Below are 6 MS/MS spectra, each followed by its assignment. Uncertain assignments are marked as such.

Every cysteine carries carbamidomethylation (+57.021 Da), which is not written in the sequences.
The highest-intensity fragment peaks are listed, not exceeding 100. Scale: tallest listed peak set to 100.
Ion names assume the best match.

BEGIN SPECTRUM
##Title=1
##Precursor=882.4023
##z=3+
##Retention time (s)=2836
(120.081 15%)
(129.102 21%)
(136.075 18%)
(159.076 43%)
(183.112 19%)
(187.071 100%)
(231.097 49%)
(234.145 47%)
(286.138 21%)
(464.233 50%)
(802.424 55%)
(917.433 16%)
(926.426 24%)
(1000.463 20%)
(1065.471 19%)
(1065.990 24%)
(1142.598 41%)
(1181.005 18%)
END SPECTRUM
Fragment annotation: 234.145 [y_2] | 464.233 [y_4] | 802.424 [y_8] | 1142.598 [y_11] | 926.426 [y_17^2] | 1065.471 [y_19^2] | 187.071 [b_2] | 286.138 [b_3] | 129.102 [y_1-H2O] | 917.433 [y_17-H2O^2] | 159.076 [a_2] | 231.097 [int. TE] | 120.081 [imm(F)] | 136.075 [imm(Y)]
Shortlist:
  GEVTEMFSYEESNPKDPAAVTESK 90%
Elemental formula: C113H173N27O44S; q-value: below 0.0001; Protein: Signal peptide peptidase (HM13, Q8TCT9); Protein positions: 338-361; Organism: Homo sapiens; Stretches of unproven order: G1-E2, T4-E5, M6-F7, S8-N13, P14-D16, P17-V20, T21-E22, S23-K24

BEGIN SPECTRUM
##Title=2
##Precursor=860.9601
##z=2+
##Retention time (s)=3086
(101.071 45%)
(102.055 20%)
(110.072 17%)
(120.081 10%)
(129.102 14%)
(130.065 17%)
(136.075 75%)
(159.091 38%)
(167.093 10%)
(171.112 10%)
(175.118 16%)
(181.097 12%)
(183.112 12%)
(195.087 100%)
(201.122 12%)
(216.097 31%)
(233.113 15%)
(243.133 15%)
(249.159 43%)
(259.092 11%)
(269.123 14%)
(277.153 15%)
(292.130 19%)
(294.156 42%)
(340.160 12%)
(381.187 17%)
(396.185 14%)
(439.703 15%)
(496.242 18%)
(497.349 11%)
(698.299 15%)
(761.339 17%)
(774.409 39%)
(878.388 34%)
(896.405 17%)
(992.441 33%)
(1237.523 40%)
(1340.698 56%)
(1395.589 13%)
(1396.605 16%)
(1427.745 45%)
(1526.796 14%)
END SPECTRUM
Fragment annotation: 175.118 [y_1] | 774.409 [y_6] | 1340.698 [y_11] | 1427.745 [y_12] | 1526.796 [y_13] | 195.087 [b_2] | 294.156 [b_3] | 381.187 [b_4] | 167.093 [a_2] | 243.133 [int. EL] | 249.159 [int. YL-CO] | 277.153 [int. YL] | 101.071 [imm(Q)] | 102.055 [imm(E)] | 110.072 [imm(H)] | 136.075 [imm(Y)]
Shortlist:
  GHVSPQVELPPYLER 90%
Elemental formula: C78H121N21O23; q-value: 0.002; Protein: WD and tetratricopeptide repeats protein 1 (WDTC1, Q8N5D0); Protein positions: 350-364; Organism: Homo sapiens; Stretches of unproven order: G1-H2, P5-L9, P10-E14

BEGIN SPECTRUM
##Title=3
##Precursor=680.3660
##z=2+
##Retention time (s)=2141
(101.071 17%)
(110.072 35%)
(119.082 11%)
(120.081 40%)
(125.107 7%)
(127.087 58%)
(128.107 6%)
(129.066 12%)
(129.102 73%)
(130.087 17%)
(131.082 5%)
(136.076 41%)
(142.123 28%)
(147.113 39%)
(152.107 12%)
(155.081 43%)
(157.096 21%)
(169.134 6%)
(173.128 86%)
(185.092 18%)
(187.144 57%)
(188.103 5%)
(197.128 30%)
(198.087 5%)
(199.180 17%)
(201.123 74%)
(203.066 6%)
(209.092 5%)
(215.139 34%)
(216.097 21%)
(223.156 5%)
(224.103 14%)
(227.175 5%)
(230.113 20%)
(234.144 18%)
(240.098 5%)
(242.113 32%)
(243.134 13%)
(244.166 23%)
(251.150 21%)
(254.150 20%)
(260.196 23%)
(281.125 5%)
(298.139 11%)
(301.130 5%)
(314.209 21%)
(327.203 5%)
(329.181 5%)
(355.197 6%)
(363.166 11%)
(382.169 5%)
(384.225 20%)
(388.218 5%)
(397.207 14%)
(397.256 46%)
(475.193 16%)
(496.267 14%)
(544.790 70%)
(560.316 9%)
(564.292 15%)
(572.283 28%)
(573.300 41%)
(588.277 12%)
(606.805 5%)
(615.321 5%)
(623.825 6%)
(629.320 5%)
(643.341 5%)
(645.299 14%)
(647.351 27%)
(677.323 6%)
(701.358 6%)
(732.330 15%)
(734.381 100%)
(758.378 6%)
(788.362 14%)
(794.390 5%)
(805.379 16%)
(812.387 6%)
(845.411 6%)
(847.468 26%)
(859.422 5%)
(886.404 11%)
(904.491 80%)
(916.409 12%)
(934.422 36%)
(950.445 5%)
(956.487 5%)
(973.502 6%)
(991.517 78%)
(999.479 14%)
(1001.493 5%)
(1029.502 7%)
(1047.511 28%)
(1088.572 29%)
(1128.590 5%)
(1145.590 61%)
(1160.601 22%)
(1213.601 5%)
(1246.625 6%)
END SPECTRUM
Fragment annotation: 147.113 [y_1] | 260.196 [y_2] | 397.256 [y_3] | 560.316 [y_4] | 647.351 [y_5] | 734.381 [y_6] | 847.468 [y_7] | 904.491 [y_8] | 991.517 [y_9] | 496.267 [y_9^2] | 1088.572 [y_10] | 544.790 [y_10^2] | 1145.590 [y_11] | 573.300 [y_11^2] | 623.825 [y_12^2] | 215.139 [b_2] | 129.102 [y_1-H2O] | 130.087 [y_1-NH3] | 973.502 [y_9-H2O] | 564.292 [y_11-H2O^2] | 197.128 [b_2-H2O] | 254.150 [b_3-H2O] | 187.144 [a_2] | 244.166 [a_3] | 127.087 [int. GP-CO] | 155.081 [int. GP] | 157.096 [int. PS-CO] | 173.128 [int. LS-CO] | 185.092 [int. PS] | 201.123 [int. LS] | 223.156 [int. HL-CO] | 224.103 [int. GPS-H2O] | 242.113 [int. GPS] | 251.150 [int. HL] | 301.130 [int. YH] | 355.197 [int. PSGL] | 475.193 [int. SSYH] | 110.072 [imm(H)] | 136.076 [imm(Y)]
Shortlist:
  LTGPSGLSSYHLK 99%
Elemental formula: C61H98N16O19; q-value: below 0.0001; Protein: Inositol 1,4,5-trisphosphate receptor-interacting protein (ITPRIP, Q8IWB1); Protein positions: 422-434; Organism: Homo sapiens; Stretches of unproven order: none

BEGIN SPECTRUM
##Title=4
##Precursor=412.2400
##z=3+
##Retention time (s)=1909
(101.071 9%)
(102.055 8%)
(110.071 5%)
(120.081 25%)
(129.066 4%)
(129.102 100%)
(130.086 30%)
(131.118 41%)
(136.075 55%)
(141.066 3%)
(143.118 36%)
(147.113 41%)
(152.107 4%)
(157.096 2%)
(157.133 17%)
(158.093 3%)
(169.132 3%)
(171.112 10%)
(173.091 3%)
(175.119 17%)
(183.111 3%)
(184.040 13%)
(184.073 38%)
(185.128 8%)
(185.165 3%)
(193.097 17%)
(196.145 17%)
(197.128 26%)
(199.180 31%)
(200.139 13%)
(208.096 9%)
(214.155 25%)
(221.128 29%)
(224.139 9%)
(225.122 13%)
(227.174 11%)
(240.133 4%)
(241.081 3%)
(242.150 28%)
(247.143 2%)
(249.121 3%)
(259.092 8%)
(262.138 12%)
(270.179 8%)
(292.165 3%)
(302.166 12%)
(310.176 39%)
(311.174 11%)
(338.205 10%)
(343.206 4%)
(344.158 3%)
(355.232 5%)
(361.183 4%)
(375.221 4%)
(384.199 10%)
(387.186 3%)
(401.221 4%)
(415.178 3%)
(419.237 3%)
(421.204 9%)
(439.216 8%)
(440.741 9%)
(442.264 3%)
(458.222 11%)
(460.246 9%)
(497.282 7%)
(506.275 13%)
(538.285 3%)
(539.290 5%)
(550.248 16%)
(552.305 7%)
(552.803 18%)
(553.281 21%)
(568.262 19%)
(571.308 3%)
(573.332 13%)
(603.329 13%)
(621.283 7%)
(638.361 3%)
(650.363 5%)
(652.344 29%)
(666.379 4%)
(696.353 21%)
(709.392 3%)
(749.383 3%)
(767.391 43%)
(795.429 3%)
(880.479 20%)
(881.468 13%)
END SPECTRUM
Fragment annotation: 147.113 [y_1] | 310.176 [y_2] | 439.216 [y_3] | 568.262 [y_4] | 696.353 [y_5] | 767.391 [y_6] | 384.199 [y_6^2] | 880.479 [y_7] | 440.741 [y_7^2] | 497.282 [y_8^2] | 242.150 [b_2] | 355.232 [b_3] | 129.102 [y_1-H2O] | 130.086 [y_1-NH3] | 292.165 [y_2-H2O] | 421.204 [y_3-H2O] | 550.248 [y_4-H2O] | 749.383 [y_6-H2O] | 552.305 [y_9-H2O^2] | 552.803 [y_9-NH3^2] | 224.139 [b_2-H2O] | 225.122 [b_2-NH3] | 338.205 [b_3-NH3] | 214.155 [a_2] | 387.186 [int. KEE] | 442.264 [int. LAKE] | 458.222 [int. AKEE] | 101.071 [imm(Q)] | 102.055 [imm(E)] | 136.075 [imm(Y)]
Shortlist:
  LQLLAKEEYK 99%
Elemental formula: C57H95N13O17; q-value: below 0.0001; Protein: Extracellular serine/threonine protein kinase FAM20C (FAM20C, Q8IXL6); Protein positions: 511-520; Organism: Homo sapiens; Stretches of unproven order: L1-Q2

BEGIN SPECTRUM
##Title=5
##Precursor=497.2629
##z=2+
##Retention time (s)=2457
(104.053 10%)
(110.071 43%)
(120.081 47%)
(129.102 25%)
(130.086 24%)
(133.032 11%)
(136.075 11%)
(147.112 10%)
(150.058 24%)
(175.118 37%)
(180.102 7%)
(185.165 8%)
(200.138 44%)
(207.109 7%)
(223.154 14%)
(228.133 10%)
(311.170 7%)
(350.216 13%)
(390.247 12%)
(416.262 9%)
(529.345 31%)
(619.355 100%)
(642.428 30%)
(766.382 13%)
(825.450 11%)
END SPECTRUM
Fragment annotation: 175.118 [y_1] | 619.355 [y_5] | 766.382 [y_6] | 228.133 [b_2] | 311.170 [b_3-CH4SO] | 200.138 [a_2] | 104.053 [imm(M)] | 120.081 [imm(F)]
Shortlist:
  NLM(+15.99)PSFIR 90%
Elemental formula: C44H72N12O12S; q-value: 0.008; Protein: Protein salvador homolog 1 (SAV1, Q9H4B6); Protein positions: 32-39; Organism: Homo sapiens; Stretches of unproven order: N1-L2, P4-I7

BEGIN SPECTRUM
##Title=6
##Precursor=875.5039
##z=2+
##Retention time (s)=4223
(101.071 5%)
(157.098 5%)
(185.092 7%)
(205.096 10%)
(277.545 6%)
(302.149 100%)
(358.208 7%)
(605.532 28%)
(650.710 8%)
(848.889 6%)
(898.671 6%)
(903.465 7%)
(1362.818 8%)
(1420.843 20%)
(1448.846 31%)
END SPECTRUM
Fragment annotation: 1448.846 [y_11] | 302.149 [b_3]
Shortlist:
  MVARVWSLMRFLIK 60%

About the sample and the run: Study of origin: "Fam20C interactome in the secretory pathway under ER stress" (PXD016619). The material is from Homo sapiens. Sample conditions: strain: HepG2; material: cells; genotype: FLAG-tagged Fam20C overexpression; extract: anti-FLAG immunoprecipitation, in-gel digest. The sample was digested using trypsin. Fragmentation was carried out by HCD, with Q Exactive as the instrument.